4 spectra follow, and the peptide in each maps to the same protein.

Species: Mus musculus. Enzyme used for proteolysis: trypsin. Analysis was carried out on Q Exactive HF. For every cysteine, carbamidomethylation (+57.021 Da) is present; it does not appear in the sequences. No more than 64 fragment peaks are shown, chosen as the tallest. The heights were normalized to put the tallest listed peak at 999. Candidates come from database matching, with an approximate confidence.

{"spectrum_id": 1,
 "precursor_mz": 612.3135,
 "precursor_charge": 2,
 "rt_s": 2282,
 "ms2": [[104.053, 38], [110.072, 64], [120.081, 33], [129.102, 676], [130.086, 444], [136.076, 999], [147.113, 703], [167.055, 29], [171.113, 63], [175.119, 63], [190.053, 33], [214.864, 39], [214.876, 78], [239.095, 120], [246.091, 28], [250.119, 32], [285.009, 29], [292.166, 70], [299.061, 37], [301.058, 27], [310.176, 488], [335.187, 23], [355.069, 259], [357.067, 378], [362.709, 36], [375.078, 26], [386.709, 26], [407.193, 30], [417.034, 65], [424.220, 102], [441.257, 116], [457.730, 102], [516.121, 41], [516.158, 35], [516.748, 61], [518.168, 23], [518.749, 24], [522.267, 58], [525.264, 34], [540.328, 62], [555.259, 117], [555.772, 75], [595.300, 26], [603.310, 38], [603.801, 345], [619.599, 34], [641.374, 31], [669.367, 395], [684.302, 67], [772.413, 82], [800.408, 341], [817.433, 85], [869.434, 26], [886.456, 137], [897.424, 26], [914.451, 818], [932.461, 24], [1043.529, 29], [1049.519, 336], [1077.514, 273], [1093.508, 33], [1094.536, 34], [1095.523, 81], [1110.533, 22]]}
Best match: LGNRVEMNYK - 99%
Peak labels: 104.05 -> imm(M); 129.10 -> y(1)-H2O; 130.09 -> y(1)-NH3; 136.08 -> imm(Y); 147.11 -> y(1); 171.11 -> b(2); 246.09 -> int MN; 292.17 -> y(2)-H2O; 310.18 -> y(2); 335.19 -> b(6)^2+; 407.19 -> y(3)-NH3; 424.22 -> y(3); 441.26 -> b(4); 457.73 -> b(8)^2+; 518.75 -> y(8)-NH3^2+; 540.33 -> b(5); 555.26 -> y(4); 555.77 -> y(9)^2+; 603.31 -> parent-H2O^2+; 603.80 -> parent-NH3^2+; 641.37 -> a(6); 669.37 -> b(6); 684.30 -> y(5); 772.41 -> a(7); 800.41 -> b(7); 886.46 -> a(8); 897.42 -> b(8)-NH3; 914.45 -> b(8); 1049.52 -> a(9); 1077.51 -> b(9); 1093.51 -> y(9)-NH3; 1110.53 -> y(9)

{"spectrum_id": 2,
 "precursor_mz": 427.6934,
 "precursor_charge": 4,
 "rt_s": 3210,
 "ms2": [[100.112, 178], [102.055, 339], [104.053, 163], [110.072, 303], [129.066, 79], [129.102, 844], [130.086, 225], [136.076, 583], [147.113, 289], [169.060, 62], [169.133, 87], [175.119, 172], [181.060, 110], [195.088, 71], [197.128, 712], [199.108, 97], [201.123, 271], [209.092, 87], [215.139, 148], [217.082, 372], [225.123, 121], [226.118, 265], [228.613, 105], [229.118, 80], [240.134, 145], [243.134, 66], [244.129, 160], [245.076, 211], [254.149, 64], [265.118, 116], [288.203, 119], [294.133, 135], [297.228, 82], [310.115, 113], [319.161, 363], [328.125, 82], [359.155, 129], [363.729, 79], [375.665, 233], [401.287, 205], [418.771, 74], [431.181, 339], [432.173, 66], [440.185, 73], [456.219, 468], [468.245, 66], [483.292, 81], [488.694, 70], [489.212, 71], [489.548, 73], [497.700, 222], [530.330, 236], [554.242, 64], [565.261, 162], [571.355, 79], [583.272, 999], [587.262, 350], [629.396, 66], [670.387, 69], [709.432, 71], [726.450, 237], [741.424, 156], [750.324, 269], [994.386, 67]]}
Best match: ELDKDLDEYMHGDK - 99%
Peak labels: 102.06 -> a(1); 104.05 -> imm(M); 110.07 -> imm(H); 129.10 -> y(1)-H2O; 130.09 -> y(1)-NH3; 136.08 -> imm(Y); 147.11 -> y(1); 195.09 -> int HG; 201.12 -> int LD-CO; 215.14 -> a(2); 217.08 -> int DE-CO; 225.12 -> b(2)-H2O; 228.61 -> y(4)^2+; 229.12 -> int LD; 243.13 -> b(2); 244.13 -> y(2)-H2O; 245.08 -> int DE; 294.13 -> y(5)^2+; 310.12 -> int HGD; 319.16 -> y(3); 359.16 -> int DKD; 375.67 -> y(6)^2+; 431.18 -> y(7)-H2O^2+; 432.17 -> int YMH; 440.19 -> y(7)^2+; 456.22 -> y(4); 468.25 -> b(4)-H2O; 488.69 -> y(8)-H2O^2+; 489.21 -> y(12)^3+; 489.55 -> y(12)^3+ M+1; 497.70 -> y(8)^2+; 554.24 -> y(9)^2+; 583.27 -> b(5)-H2O; 587.26 -> y(5); 750.32 -> y(6); 994.39 -> y(8)

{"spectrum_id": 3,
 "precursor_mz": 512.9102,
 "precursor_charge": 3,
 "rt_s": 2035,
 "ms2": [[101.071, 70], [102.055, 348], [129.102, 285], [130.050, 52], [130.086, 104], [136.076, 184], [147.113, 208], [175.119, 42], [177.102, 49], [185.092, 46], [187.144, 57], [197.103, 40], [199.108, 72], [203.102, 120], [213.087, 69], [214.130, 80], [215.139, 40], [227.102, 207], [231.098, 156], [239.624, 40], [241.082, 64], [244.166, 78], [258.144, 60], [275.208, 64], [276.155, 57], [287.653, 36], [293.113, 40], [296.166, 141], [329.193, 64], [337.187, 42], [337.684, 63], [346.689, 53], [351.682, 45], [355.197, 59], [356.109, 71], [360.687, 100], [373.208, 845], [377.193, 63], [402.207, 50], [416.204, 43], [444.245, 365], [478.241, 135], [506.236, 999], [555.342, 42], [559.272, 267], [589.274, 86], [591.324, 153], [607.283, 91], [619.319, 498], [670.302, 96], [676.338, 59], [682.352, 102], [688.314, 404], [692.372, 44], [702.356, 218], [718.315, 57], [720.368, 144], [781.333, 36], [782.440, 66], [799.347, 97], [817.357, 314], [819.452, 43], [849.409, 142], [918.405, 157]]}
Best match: GRYEITEEDAPEK - 99%
Peak labels: 102.06 -> imm(E); 129.10 -> y(1)-H2O; 130.09 -> y(1)-NH3; 136.08 -> imm(Y); 147.11 -> y(1); 187.14 -> int IT-CO; 197.10 -> b(2)-NH3; 199.11 -> int PE-CO; 203.10 -> int TE-CO; 213.09 -> int TE-H2O; 214.13 -> b(2); 215.14 -> int IT; 227.10 -> int PE; 231.10 -> int TE; 258.14 -> y(2)-H2O; 276.16 -> y(2); 293.11 -> int YE; 351.68 -> b(6)-H2O^2+; 355.20 -> y(3)-H2O; 360.69 -> b(6)^2+; 373.21 -> y(3); 377.19 -> b(3); 416.20 -> b(7)-H2O^2+; 444.25 -> y(4); 478.24 -> a(4); 506.24 -> b(4); 559.27 -> y(5); 591.32 -> a(5); 619.32 -> b(5); 670.30 -> y(6)-H2O; 688.31 -> y(6); 692.37 -> a(6); 702.36 -> b(6)-H2O; 720.37 -> b(6); 799.35 -> y(7)-H2O; 817.36 -> y(7); 849.41 -> b(7); 918.41 -> y(8)

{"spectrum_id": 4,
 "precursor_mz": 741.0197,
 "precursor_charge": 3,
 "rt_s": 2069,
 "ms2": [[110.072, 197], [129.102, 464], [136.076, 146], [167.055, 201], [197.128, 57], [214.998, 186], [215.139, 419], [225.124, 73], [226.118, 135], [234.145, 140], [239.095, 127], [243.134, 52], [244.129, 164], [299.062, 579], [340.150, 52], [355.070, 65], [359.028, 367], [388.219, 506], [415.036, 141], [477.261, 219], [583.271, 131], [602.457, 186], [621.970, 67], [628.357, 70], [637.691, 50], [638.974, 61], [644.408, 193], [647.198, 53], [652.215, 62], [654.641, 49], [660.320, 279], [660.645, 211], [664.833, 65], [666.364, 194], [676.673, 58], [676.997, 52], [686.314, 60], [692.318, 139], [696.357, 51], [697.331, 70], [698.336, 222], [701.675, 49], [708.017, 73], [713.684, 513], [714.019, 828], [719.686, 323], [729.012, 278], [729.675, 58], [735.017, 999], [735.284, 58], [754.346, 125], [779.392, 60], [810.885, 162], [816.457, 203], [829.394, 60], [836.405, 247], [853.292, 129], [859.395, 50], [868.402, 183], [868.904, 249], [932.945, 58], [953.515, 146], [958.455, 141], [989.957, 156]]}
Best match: ELDKDLDEYM[Oxidation]HGDKKPGSK - 99%
Peak labels: 110.07 -> imm(H); 129.10 -> y(1)-H2O; 136.08 -> imm(Y); 215.14 -> a(2); 225.12 -> b(2)-H2O; 234.15 -> y(2); 243.13 -> b(2); 340.15 -> b(3)-H2O; 388.22 -> y(4); 477.26 -> y(9)^2+; 583.27 -> b(5)-H2O; 621.97 -> y(16)^3+; 644.41 -> y(6); 696.36 -> b(6)-H2O; 719.69 -> parent-CH4SO^3+; 735.02 -> parent-H2O^3+; 754.35 -> y(13)^2+; 810.89 -> y(14)^2+; 816.46 -> y(8); 829.39 -> b(7); 836.41 -> y(15)-CH4SO^2+; 859.40 -> y(15)-H2O^2+; 868.40 -> y(15)^2+; 868.90 -> y(15)^2+ M+1; 953.52 -> y(9); 989.96 -> y(17)^2+

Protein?
Phosphorylated adapter RNA export protein (Phax, Q9JJT9).

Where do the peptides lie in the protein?
ELDKDLDEYMHGDK (161-174), ELDKDLDEYMHGDKKPGSK (161-179), LGNRVEMNYK (198-207), GRYEITEEDAPEK (208-220).

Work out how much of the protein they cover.
Residues covered: 42; residues in the protein: 385; coverage: 11%.